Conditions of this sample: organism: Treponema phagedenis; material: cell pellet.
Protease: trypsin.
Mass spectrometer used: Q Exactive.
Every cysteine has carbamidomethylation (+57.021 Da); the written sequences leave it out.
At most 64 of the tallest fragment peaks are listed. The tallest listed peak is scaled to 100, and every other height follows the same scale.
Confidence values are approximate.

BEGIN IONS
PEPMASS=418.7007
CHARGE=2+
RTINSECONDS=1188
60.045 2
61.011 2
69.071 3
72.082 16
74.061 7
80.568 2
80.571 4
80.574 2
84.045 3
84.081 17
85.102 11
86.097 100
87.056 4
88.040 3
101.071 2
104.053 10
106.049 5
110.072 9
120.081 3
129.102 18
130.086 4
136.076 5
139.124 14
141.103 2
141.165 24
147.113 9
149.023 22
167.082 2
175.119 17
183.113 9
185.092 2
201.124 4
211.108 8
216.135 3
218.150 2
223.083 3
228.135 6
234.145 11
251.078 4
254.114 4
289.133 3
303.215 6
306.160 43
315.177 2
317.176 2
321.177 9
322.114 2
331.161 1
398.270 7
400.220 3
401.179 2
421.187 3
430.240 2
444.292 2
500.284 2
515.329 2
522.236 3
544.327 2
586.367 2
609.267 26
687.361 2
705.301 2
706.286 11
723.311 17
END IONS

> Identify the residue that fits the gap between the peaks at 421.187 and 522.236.
Subtraction gives 101.049, which matches the residue mass of threonine (T) (101.048).

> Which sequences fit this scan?
LNSTDMR, probability 99%

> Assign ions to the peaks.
{"immonium L/I": 86.097, "y2": 306.160, "y5": 609.267, "y1": 175.119, "y6": 723.311, "y6-NH3": 706.286, "immonium M": 104.053, "b2-NH3": 211.108, "immonium T": 74.061, "b2": 228.135, "immonium N": 87.056, "y3": 421.187, "y2-NH3": 289.133, "immonium D": 88.040, "y4": 522.236, "y6-H2O": 705.301, "immonium S": 60.045}